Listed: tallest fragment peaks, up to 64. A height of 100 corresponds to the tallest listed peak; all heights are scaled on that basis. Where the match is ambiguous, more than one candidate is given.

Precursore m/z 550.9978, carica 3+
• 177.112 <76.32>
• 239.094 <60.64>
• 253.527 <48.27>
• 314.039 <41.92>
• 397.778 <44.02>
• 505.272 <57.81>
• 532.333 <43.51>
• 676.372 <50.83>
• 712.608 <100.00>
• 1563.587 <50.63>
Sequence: LLSRPKAISPYHLR, 60%
Marked peaks: 532.333 [b10^2+]

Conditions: Source species: Homo sapiens. Sample conditions: material: cells; extract: streptavidin pull-down of biotinylated proteins. Protease for the digest: trypsin. The data come from Q Exactive HF. Fragment peaks have been charge-reduced to 1+ wherever their charge could be determined.